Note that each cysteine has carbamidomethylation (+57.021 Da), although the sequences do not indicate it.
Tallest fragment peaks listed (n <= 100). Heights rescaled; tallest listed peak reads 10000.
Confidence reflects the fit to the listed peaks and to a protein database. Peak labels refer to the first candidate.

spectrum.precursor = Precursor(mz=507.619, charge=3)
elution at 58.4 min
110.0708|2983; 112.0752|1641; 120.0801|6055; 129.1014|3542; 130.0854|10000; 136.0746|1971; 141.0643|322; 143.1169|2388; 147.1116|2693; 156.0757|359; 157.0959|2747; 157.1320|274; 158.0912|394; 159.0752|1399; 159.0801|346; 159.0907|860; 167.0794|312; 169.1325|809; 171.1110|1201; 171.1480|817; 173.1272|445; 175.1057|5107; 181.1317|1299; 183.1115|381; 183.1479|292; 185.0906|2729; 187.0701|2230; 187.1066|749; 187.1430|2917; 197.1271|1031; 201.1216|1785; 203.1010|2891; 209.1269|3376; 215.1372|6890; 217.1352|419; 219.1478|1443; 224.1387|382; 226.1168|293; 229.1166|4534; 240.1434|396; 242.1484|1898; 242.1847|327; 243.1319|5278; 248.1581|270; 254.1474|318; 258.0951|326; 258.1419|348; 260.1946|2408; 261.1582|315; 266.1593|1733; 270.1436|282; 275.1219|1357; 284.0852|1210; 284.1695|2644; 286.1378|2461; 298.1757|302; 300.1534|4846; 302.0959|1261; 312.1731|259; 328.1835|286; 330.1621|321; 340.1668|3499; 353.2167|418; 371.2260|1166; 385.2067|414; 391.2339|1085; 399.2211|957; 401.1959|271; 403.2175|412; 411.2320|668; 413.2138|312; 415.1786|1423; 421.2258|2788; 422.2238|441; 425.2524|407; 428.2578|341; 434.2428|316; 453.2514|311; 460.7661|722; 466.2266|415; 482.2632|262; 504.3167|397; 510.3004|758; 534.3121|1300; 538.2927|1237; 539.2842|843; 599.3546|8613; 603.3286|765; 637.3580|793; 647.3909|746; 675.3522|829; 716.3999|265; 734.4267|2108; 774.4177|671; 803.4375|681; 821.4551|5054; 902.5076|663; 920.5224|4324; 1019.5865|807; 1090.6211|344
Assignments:
  147.1116 y1
  284.1695 y2
  421.2258 y3
  534.3121 y4
  647.3909 y5
  734.4267 y6
  821.4551 y7
  411.2320 y7++
  920.5224 y8
  460.7661 y8++
  1019.5865 y9
  510.3004 y9++
  1090.6211 y10
  603.3286 y11++
  203.1010 b2
  129.1014 y1-H2O
  130.0854 y1-NH3
  266.1593 y2-H2O
  403.2175 y3-H2O
  803.4375 y7-H2O
  902.5076 y8-H2O
  185.0906 b2-H2O
  298.1757 b3-H2O
  175.1057 a2
  286.1378 internal DAV
  300.1534 internal LDA
  330.1621 internal TLD
  385.2067 internal DAVV
  399.2211 internal LDAV
  110.0708 H immonium
Sequence: TTLDAVVSSLLHHK
Estimated confidence: secure
Modifications: none
Theoretical neutral mass: 1519.8358 Da
Bond coverage: 12 of 13
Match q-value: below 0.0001
Protein: MIF4G-like type 1 domain-containing protein (PTTT1_LOCUS51482, A0A8J9SFS0)
Position in protein: 934-947
Neutral mass: 1519.835 Da
Order not fixed by the main ion series: none

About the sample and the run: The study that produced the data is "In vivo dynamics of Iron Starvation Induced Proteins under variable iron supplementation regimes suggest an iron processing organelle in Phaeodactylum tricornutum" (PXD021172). The sample was prepared from Phaeodactylum tricornutum. Sample details: material: cells. The protease used was trypsin. Source instrument: Q Exactive Plus.